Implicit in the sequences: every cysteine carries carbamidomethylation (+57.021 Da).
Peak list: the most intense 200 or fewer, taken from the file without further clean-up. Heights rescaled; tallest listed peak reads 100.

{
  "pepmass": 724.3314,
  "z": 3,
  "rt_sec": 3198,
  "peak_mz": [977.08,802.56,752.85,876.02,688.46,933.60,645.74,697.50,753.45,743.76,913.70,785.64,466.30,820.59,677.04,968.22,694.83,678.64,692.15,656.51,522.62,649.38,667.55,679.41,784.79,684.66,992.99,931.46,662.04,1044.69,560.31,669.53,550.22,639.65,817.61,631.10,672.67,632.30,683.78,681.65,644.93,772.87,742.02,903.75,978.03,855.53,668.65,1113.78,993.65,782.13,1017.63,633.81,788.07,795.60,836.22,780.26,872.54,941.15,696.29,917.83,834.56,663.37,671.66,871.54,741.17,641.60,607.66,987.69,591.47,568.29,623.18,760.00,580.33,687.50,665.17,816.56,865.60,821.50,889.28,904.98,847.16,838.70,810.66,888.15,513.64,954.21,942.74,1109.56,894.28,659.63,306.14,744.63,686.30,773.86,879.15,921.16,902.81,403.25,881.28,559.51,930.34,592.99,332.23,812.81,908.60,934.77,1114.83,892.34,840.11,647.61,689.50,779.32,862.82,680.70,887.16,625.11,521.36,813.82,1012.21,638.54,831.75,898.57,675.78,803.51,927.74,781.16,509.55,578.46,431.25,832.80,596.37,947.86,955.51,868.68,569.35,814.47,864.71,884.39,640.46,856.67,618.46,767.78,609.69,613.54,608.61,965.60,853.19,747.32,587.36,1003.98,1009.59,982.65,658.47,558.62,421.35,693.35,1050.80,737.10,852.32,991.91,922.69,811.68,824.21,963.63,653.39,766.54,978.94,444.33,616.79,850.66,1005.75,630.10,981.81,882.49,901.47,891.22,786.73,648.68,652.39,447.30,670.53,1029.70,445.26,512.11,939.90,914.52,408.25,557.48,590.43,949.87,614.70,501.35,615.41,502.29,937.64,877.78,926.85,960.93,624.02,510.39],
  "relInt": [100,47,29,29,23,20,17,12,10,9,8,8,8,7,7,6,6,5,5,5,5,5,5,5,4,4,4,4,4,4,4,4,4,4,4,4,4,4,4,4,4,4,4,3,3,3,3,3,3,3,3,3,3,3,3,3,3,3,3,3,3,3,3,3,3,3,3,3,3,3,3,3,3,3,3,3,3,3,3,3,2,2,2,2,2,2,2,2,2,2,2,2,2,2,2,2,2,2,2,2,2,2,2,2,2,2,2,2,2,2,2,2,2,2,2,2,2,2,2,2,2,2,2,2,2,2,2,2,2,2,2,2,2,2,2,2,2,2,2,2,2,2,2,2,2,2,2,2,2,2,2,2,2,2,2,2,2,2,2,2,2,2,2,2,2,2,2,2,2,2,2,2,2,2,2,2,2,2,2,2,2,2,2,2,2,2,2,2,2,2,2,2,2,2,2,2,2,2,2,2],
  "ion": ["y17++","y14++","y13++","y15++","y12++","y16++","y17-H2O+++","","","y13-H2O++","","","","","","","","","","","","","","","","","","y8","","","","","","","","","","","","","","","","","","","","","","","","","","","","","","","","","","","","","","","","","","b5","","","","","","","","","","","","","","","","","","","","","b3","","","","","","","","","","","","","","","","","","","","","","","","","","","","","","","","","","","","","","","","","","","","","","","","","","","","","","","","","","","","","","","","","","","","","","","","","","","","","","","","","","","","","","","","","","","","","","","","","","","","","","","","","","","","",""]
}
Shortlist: {"AFSDFVESEDLPEDSAREK": 0.99}
PTMs: none
Molecular formula: C93H139N23O37
Calculated monoisotopic mass: 2169.9702 Da
Intensity explained: 35%
Cleavages seen: 7 of 18
Measured neutral mass: 2169.972 Da
Order taken from the database: A1-F2, S8-L11, P12-K19

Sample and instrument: Digestion protease: trypsin. Fragment tolerance: 0.5 m/z.